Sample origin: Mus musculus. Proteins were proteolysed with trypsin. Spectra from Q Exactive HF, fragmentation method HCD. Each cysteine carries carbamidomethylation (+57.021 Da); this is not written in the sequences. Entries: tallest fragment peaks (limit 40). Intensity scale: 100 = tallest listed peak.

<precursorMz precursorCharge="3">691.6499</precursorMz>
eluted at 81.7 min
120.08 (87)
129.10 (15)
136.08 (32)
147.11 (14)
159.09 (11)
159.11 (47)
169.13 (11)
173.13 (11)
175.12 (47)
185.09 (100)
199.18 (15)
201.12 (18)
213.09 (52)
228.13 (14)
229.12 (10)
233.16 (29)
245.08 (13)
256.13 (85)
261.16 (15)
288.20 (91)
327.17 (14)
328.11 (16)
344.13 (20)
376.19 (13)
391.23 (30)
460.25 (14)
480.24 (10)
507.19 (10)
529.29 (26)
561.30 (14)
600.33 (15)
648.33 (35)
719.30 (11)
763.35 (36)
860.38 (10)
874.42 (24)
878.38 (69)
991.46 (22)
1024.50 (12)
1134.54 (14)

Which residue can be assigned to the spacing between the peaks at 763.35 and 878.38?
The difference is 115.03, which corresponds to aspartate (D), residue mass 115.03.

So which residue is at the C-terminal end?
Arginine (R)

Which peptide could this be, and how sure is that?
FLDPDMYSLIDDSTGDLR
Match confidence: 99%

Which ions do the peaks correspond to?
120.08 = imm(F) | 136.08 = imm(Y) | 173.13 = int. SL-CO | 175.12 = y1 | 185.09 = int. DP-CO | 201.12 = int. SL | 213.09 = int. DP | 229.12 = int. LD | 233.16 = a2 | 261.16 = b2 | 288.20 = y2 | 328.11 = int. DPD | 344.13 = int. PDM | 376.19 = b3 | 460.25 = y4 | 507.19 = int. PDMY | 561.30 = y5 | 648.33 = y6 | 719.30 = b6 | 763.35 = y7 | 878.38 = y8 | 991.46 = y9

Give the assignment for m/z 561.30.
m/z 561.30 = y5; the last 5 residues (TGDLR), charge 1+.

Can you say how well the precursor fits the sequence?
The error is -6.2 ppm relative to the theoretical m/z of 691.6542.

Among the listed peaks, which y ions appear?
y1, y2, y4, y5, y6, y7, y8 and y9.